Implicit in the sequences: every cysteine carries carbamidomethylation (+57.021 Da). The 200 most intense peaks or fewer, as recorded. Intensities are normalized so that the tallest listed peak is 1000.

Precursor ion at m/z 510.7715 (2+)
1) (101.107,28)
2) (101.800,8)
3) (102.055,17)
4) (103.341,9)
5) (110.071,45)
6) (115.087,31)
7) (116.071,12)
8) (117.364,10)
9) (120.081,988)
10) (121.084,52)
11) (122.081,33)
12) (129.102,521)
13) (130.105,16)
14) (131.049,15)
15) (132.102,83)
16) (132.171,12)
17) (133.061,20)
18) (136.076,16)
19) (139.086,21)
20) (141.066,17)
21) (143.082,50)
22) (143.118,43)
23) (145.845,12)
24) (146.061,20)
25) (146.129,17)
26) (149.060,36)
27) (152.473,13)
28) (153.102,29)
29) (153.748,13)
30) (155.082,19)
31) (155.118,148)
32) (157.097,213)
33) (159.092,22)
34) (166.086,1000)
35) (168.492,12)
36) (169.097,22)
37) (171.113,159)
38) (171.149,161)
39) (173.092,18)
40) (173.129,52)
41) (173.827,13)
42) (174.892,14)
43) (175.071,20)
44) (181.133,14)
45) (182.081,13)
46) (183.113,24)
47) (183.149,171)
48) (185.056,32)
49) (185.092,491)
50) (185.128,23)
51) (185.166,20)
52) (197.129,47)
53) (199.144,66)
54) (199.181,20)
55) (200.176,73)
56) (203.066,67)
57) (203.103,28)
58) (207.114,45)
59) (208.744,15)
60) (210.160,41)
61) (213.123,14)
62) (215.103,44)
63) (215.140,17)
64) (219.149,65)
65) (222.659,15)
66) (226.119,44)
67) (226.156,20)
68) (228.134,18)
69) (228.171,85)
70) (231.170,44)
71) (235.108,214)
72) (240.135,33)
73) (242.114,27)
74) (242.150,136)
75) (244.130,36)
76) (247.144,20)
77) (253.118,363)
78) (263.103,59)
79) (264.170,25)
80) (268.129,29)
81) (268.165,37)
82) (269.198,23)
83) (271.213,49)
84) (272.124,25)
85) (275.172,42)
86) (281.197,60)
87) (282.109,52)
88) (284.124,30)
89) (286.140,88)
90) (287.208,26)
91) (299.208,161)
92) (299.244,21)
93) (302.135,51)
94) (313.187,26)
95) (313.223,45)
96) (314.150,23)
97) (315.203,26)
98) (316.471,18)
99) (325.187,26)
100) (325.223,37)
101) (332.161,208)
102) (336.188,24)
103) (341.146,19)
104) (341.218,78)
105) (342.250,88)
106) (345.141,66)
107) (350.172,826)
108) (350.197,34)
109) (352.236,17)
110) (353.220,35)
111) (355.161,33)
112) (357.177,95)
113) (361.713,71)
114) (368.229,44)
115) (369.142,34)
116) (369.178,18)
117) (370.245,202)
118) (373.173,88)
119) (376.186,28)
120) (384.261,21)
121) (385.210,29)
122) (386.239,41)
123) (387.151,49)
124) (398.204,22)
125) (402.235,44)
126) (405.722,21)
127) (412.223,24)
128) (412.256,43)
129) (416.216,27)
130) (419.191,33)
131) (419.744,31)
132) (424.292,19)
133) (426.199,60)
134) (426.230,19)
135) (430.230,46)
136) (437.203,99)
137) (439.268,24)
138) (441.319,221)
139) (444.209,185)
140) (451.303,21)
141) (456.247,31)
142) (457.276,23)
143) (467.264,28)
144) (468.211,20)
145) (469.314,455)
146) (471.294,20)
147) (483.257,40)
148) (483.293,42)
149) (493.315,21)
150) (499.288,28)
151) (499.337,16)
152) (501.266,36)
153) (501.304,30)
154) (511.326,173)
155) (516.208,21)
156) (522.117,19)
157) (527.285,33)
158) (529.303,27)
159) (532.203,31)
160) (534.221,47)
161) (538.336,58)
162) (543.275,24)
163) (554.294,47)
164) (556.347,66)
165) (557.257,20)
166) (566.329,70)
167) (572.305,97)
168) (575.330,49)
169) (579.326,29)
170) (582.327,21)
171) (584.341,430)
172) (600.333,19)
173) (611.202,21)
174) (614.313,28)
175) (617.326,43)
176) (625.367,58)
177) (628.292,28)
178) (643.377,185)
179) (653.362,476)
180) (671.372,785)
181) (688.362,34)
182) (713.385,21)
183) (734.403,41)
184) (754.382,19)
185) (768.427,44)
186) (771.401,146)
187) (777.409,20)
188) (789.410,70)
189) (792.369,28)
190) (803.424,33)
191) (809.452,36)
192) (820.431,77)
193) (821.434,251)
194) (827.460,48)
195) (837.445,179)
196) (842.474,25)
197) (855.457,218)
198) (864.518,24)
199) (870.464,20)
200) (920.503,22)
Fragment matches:
y1 166.086
y2 253.118
y3 350.172
y4 437.203
b2 228.171
b3 299.208
b4 370.245
b5 469.314
b6 584.341
b7 671.372
b7^2+ 336.188
b8 768.427
b9 855.457
y2-H2O 235.108
y3-H2O 332.161
y4-H2O 419.191
y5-H2O 534.221
b2-H2O 210.160
b3-H2O 281.197
b4-H2O 352.236
b4-NH3 353.220
b5-H2O 451.303
b5-H2O^2+ 226.156
b6-H2O 566.329
b7-H2O 653.362
b9-H2O 837.445
a1 101.107
a2 200.176
a3 271.213
a4 342.250
a5 441.319
a6 556.347
a7 643.377
a9 827.460
int. AA-CO 115.087
int. AA 143.082
int. VA-CO 143.118
int. SP-CO 157.097
int. VA 171.113
int. DS-CO 175.071
int. DS-H2O 185.056
int. SP 185.092
int. DS 203.066
int. VD 215.103
int. VAA 242.150
int. SPS 272.124
int. VDS-H2O 284.124
int. AVD 286.140
int. VDS 302.135
int. VAAV 341.218
int. AAVD 357.177
int. AVDS 373.173
int. DSPS 387.151
immonium F 120.081
immonium F M+1 121.084
Hits:
1) KVAAVDSPSF, confident, 99%
Modified residues: none
Molecular formula: C46H73N11O15
Precursor error: -0.3 ppm
Matched intensity: 62%
Cleavages seen: 8 of 9
From protein: Very long-chain specific acyl-CoA dehydrogenase, mitochondrial (acdh-12, Q19057)
Location: 33-42
Observed mass: 1019.528 Da
Cleavage: one end was not made by the enzyme
Order taken from the database: K1-V2

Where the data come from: The biological material was derived from Caenorhabditis elegans. The sample: strain: syp-4::ha(ie29); gfp::cosa-1(meIs8); genotype: HA-tagged SYP-4, GFP-tagged COSA-1; material: meiotic nuclei from germline; time: young adult (48 hours after L1); medium: peptone-enriched nematode growth medium with E. coli OP50; treatment: bait: anti-HA antibody (SYP-4::HA); extract: anti-HA immunoprecipitation, in-gel digestion. Protease used: chymotrypsin.